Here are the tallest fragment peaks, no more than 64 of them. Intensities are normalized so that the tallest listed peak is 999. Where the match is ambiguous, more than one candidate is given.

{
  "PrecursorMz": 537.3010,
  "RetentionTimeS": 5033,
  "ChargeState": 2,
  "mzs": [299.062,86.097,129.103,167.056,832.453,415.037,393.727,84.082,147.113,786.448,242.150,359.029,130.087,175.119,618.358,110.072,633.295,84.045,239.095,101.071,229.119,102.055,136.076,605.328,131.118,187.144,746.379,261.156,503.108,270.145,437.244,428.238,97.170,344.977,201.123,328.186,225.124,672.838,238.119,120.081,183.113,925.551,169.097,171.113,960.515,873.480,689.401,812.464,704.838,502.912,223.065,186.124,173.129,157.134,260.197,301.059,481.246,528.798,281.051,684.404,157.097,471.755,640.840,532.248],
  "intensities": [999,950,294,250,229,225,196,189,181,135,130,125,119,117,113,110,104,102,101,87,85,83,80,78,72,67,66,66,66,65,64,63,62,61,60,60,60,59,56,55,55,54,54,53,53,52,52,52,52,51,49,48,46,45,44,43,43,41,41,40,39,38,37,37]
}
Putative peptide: IQNLSTEIR, almost certain
Theoretical neutral mass: 1072.5877 Da
Error: -0.2 ppm
Bond coverage: 4 of 8
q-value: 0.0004
Protein: EG:BACR25B3.9 protein (Klp3A, Q9XZ29)
Protein positions: 652-660
Precursor neutral mass: 1072.587 Da
Stretches of unproven order: N3-L4, S5-I8
Peak annotations:
  86.097 immonium L/I
  832.453 y7
  242.150 b2
  175.119 y1
  84.045 immonium E-18
  101.071 immonium Q
  102.055 immonium E
  605.328 y5
  225.124 b2-17
  960.515 y8
  471.755 y8-18^2

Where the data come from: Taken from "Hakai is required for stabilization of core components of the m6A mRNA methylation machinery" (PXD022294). The sample under study is from Drosophila melanogaster. Sample details: strain: S2R+; material: cells; genotype: control knockdown (lacZ dsRNA). Digested with trypsin. Measured on Q Exactive Plus (HCD).